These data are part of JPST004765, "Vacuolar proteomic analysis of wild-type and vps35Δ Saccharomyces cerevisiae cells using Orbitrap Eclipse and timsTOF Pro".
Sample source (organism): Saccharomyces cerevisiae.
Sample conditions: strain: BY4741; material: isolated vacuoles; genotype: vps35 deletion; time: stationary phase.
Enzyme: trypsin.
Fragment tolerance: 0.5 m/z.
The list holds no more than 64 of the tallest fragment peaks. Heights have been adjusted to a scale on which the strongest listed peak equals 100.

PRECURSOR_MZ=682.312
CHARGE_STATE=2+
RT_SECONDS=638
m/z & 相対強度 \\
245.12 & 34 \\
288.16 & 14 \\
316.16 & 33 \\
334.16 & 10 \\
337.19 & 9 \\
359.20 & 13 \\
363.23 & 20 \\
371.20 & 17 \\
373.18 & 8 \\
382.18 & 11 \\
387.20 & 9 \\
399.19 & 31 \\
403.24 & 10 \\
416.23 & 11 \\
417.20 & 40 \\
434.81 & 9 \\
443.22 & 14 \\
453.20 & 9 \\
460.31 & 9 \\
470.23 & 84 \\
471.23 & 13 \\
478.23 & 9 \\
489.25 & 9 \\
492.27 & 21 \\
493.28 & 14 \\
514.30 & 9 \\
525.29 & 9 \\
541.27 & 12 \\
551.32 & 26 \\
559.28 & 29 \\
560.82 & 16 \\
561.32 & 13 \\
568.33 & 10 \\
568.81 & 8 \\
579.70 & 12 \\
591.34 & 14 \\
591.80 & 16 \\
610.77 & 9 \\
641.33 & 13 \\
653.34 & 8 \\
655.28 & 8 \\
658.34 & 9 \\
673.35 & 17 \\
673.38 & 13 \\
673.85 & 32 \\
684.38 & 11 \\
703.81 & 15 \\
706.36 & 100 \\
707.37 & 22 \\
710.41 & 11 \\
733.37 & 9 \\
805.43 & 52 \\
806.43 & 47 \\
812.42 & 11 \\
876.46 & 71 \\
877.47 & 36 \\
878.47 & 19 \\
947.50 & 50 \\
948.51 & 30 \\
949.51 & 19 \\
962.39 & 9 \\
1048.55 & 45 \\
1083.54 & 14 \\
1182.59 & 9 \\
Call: DEATAAVDVETDK
Confidence: confident, 99%
Runners-up: nothing close
Calculated mass: 1362.6151 Da; Bond coverage: 9 of 12; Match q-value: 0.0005; Precursor neutral mass: 1362.609 Da; Termini: one end was not made by the enzyme; Order taken from the database: D1-E2, T11-K13
Fragment annotation: 245.12: b2, 288.16: a3, 316.16: b3, 363.23: y3, 399.19: b4-18, 403.24: y7^2+, 417.20: b4, 460.31: a5, 470.23: b5-18, 471.23: b5-18 isotope, 492.27: y4, 541.27: b6-18, 559.28: b6, 591.34: y5, 658.34: b7, 673.35: prec-18^2+, 706.36: y6, 707.37: y6 isotope, 805.43: y7, 876.46: y8, 877.47: y8 isotope, 947.50: y9, 948.51: y9 isotope, 1048.55: y10